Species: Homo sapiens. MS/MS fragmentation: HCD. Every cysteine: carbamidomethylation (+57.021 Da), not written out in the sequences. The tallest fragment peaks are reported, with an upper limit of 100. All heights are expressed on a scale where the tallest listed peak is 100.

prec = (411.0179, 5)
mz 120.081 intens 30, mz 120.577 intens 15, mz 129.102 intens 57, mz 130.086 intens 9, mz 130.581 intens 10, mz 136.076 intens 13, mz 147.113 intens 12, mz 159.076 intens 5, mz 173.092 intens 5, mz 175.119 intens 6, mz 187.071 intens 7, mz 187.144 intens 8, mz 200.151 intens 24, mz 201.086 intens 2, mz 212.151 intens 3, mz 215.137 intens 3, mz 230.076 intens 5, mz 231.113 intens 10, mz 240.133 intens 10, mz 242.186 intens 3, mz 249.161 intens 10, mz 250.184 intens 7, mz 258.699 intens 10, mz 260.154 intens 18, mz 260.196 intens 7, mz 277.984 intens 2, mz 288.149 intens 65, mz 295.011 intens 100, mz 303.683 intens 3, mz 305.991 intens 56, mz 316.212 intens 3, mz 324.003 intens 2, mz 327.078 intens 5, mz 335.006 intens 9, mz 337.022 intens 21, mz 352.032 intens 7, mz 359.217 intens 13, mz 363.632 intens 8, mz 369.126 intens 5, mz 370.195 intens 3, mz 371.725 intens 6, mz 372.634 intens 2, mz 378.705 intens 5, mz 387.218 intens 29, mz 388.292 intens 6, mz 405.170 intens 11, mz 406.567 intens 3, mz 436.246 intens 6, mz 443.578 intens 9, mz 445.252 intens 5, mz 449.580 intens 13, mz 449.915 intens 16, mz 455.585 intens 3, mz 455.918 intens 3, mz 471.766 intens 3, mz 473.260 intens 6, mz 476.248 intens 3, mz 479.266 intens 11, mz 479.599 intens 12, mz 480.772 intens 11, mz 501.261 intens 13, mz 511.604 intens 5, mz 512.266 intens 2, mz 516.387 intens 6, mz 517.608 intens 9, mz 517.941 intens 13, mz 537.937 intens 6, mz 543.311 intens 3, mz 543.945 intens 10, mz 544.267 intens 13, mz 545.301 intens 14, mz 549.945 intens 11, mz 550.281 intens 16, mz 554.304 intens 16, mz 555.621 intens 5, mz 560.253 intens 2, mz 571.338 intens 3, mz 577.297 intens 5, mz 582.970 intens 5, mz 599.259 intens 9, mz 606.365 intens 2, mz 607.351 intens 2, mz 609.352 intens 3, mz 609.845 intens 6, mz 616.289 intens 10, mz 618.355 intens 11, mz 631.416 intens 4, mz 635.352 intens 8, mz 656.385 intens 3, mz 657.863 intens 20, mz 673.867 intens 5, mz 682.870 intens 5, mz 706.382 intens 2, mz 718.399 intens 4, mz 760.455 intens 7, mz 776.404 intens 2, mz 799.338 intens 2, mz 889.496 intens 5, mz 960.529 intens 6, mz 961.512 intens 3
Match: RMVNDAEKFAEEDKKLK
Confidence: 99%
Modifications: none; Chemical formula: C88H147N25O29S; Calculated monoisotopic mass: 2050.0517 Da; Error: +0.7 ppm; Explained intensity: 47%; Bonds covered: 15 of 16; Residues the ladder does not order: R1-M2
Explained peaks:
m/z 120.081: F immonium
m/z 129.102: y1-H2O
m/z 130.086: y1-NH3
m/z 147.113: y1
m/z 242.186: y2-H2O
m/z 250.184: y4-NH3(2+)
m/z 258.699: y4(2+)
m/z 260.154: a2
m/z 260.196: y2
m/z 288.149: b2
m/z 316.212: y5(2+)
m/z 359.217: a3
m/z 370.195: b3-NH3
m/z 371.725: y6-H2O(2+)
m/z 387.218: b3
m/z 388.292: y3
m/z 436.246: y7-H2O(2+)
m/z 445.252: y7(2+)
m/z 455.585: y11(3+)
m/z 455.918: y11(3+)+i
m/z 471.766: y8-H2O(2+)
m/z 476.248: int AEKF
m/z 479.266: y12(3+)
m/z 479.599: y12(3+)+i
m/z 480.772: y8(2+)
m/z 501.261: b4
m/z 516.387: y4
m/z 517.608: y13(3+)
m/z 517.941: y13(3+)+i
m/z 545.301: y9-H2O(2+)
m/z 554.304: y9(2+)
m/z 555.621: y14(3+)
m/z 599.259: b5-NH3
m/z 609.352: y10-H2O(2+)
m/z 609.845: y10-NH3(2+)
m/z 616.289: b5
m/z 618.355: y10(2+)
m/z 631.416: y5
m/z 673.867: y11-H2O(2+)
m/z 682.870: y11(2+)
m/z 718.399: y12(2+)
m/z 760.455: y6
m/z 799.338: b7-NH3
m/z 889.496: y7
m/z 960.529: y8